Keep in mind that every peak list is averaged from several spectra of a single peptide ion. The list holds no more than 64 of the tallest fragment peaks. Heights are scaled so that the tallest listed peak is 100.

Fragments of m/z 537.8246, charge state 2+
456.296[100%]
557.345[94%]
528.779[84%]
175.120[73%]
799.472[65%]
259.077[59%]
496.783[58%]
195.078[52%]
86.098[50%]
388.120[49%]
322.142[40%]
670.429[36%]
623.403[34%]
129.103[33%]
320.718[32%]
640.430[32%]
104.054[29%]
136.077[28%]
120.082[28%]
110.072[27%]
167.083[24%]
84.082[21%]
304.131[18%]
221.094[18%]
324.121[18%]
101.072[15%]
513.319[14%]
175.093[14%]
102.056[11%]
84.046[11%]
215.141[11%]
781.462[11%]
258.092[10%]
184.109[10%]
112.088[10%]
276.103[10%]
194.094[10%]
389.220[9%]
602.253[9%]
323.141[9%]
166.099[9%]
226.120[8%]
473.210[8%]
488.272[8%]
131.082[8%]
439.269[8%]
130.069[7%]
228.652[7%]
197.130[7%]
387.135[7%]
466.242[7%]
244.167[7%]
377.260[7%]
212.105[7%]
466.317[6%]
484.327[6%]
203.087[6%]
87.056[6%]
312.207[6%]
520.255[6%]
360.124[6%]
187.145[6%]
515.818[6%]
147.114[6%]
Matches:
- YGTLPLVRR | very strong, 99%
Modifications: none
Chemical formula: C49H83N15O12
Monoisotopic mass: 1073.6346 Da
Backbone bonds with an ion: 5 of 8
Protein: Glycogen synthase (glgA, P0A6U8)
Fragment matches: {"Imm-L/I": 86.098, "Imm-R-NH3": 112.088, "Imm-Y": 136.077, "y1+": 175.120, "b2+": 221.094, "b3-H2O+": 304.131, "y5-NH3++": 312.207, "y5++": 320.718, "b3+": 322.142, "b3+ iso1": 323.141, "y6++": 377.260, "y8++": 456.296, "int. PLVR": 466.317, "y5-NH3+": 623.403, "y5+": 640.430}

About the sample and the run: The sample analysed here came from Escherichia coli. Which fragmentation method? HCD.